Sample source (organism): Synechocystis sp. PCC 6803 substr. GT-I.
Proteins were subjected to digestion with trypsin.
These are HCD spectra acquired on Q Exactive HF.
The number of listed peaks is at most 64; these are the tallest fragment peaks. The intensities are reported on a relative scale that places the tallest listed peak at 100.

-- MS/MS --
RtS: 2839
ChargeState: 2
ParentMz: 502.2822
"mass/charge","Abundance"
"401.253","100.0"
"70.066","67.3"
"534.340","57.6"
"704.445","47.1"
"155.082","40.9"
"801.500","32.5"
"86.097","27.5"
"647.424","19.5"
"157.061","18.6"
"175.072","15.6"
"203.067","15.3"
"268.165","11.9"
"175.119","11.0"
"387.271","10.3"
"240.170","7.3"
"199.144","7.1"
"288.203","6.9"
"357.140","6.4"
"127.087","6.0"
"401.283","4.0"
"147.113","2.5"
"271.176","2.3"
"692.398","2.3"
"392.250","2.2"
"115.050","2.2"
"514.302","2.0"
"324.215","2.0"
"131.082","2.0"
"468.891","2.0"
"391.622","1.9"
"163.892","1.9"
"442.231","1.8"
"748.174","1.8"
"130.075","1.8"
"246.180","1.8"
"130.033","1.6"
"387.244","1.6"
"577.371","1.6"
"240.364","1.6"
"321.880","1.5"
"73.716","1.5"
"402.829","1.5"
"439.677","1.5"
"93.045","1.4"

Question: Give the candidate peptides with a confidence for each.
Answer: SDPGIFVLR
Probability: 99%

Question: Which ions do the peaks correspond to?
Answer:
| m/z | ion |
|---|---|
| 70.066 | imm(P) |
| 86.097 | imm(L/I) |
| 127.087 | internal PG-CO |
| 155.082 | internal PG |
| 175.072 | a2+ |
| 175.119 | y1+ |
| 203.067 | b2+ |
| 268.165 | internal PGI |
| 271.176 | y2-NH3+ |
| 288.203 | y2+ |
| 324.215 | y5++ |
| 357.140 | b4+ |
| 387.271 | y3+ |
| 401.253 | y7++ |
| 514.302 | internal PGIFV |
| 534.340 | y4+ |
| 647.424 | y5+ |
| 704.445 | y6+ |
| 801.500 | y7+ |

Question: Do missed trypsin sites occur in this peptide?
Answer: None were missed.

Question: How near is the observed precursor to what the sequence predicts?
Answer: Taking 502.2822 as the calculated m/z, the error equals 0.0 ppm.

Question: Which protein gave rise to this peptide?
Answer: Sll0518 protein (sll0518, Q55466), residues 161 to 169.

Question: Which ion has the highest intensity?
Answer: The peak at m/z 401.253 is the ion y7++, which here means the last 7 residues (PGIFVLR), charge 2+.